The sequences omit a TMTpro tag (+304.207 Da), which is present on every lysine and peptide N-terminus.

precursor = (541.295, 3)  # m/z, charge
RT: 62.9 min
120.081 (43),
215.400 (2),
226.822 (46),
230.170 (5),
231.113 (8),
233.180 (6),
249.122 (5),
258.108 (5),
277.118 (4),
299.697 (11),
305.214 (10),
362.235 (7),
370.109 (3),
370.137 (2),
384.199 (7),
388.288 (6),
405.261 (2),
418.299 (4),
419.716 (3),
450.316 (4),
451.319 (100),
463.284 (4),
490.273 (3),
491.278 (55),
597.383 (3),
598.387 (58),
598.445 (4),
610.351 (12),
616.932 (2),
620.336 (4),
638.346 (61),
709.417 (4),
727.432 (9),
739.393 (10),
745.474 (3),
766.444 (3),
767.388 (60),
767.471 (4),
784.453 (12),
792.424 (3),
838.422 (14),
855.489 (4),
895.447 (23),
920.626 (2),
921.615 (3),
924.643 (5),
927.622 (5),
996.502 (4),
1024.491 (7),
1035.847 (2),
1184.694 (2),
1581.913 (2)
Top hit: GEFEAGEFK
Confidence in the match: high
Next best: none in contention
Elemental formula: C62[13C]14H114N12[15N]4O22; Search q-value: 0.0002; Protein: Methyl-accepting chemotaxis protein (mcpA, Q6MJE7); Taxon: Bdellovibrio bacteriovorus; Neutral mass: 1620.863 Da; Order taken from the database: none
Peaks accounted for: y1 451.319; b3 638.346; b4 767.388; y2 598.387; b2 491.278; immonium F 120.081; b6 895.447; b5 838.422; y4 784.453; a3 610.351; y2++ 299.697; a4 739.393; cleaved tag 305.214; y3 727.432; b7 1024.491; b1 362.235; internal EF-CO 249.122; internal EAG 258.108; y5 855.489; a2 463.284; b3-H2O 620.336; internal EF 277.118; y3-H2O 709.417; y4-H2O 766.444

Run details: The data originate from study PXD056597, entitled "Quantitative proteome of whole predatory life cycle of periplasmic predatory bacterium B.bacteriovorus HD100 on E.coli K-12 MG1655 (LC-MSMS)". The sample originates from Bdellovibrio bacteriovorus HD100. Conditions of this sample: strain: HD100 and K-12 MG1655; material: cell pellet; genotype: wild type; medium: Ca/HEPES buffer. The protease used was trypsin. The measurements were made on Orbitrap Fusion Lumos.